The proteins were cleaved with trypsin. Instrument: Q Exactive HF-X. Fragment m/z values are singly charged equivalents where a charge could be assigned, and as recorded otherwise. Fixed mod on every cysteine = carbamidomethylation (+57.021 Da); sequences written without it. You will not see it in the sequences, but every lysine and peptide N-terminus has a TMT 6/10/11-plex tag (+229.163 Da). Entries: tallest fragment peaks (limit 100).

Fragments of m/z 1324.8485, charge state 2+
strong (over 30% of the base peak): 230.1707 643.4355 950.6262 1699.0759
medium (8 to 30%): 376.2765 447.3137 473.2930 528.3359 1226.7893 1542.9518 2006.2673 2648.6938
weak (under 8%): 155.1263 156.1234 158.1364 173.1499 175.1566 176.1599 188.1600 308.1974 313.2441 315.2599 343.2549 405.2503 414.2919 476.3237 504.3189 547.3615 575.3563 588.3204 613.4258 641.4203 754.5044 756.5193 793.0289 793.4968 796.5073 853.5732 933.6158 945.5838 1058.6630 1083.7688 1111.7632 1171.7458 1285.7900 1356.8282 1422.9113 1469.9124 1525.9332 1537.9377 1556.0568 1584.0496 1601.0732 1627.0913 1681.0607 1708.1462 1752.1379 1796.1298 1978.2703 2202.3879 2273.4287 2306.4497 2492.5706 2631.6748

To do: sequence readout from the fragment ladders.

The precursor's neutral mass is 2647.682 Da, given m/z 1324.8485 and charge 2+.

Start at 19.018 (water plus a proton) and follow the y series from the C-terminus:
y1 376.2765: +357.2587 = K(+229.16)
y2 447.3137: +71.0372 = A
y4 643.4355: +196.1218 = a gap consistent with P + V
y5 756.5193: +113.0838 = L/I
y6 853.5732: +97.0539 = P
y7 950.6262: +97.0530 = P
y9 1422.9113: +472.2851 = a gap consistent with D + K(+229.16)
y10 1537.9377: +115.0264 = D
y? 2306.4497: +768.5120 = a gap, left open
Subtracting the last y ion from MH+: 342.24 = L/I with the terminal +229.16

The b series goes from the N-terminus, and its starting value is a proton (1.007):
b1 343.2549: +342.2476 = L/I with the terminal +229.16
b2 414.2919: +71.0370 = A
b3 528.3359: +114.0440 = N
b4 641.4203: +113.0844 = L/I
b5 754.5044: +113.0841 = L/I
b6 1111.7632: +357.2588 = K(+229.16)
b7 1226.7893: +115.0261 = D
b8 1584.0496: +357.2603 = K(+229.16)
b9 1699.0759: +115.0263 = D
b10 1796.1298: +97.0539 = P
b12 2006.2673: +210.1375 = a gap consistent with L/I + P
b14 2202.3879: +196.1206 = a gap consistent with P + V
b15 2273.4287: +71.0408 = A
Between the last b ion and the whole peptide (MH+ - H2O): 357.25 = K(+229.16)

These steps get as far as LANLLKDKDPPL{196.1206}AK, leaving the gaps open. Leu and Ile weigh the same, so both are written L.

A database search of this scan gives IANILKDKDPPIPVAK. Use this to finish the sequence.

PV weighs 196.121, for the gap of 196.1206.
Total: 2647.681 Da calculated, 2647.682 Da from the precursor.

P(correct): 0.99
Peak assignments: y1 (376.2765); y2 (447.3137); y4 (643.4355); y5 (756.5193); y6 (853.5732); y7 (950.6262); y9 (1422.9113); y10 (1537.9377); y15 (2306.4497); b1 (343.2549); b2 (414.2919); b3 (528.3359); b4 (641.4203); b5 (754.5044); b6 (1111.7632); b7 (1226.7893); b8 (1584.0496); b9 (1699.0759); b10 (1796.1298); b12 (2006.2673); b14 (2202.3879); b15 (2273.4287); b9-H2O (1681.0607); a1 (315.2599); a4 (613.4258); a6 (1083.7688); a8 (1556.0568); a12 (1978.2703); parent (2648.6938); internal PPI (308.1974); internal PPIP (405.2503); internal KD (473.2930); internal PPIPV (504.3189); internal PPIPVA (575.3563); internal DKD (588.3204); internal KDKD (945.5838); intact tag (230.1707)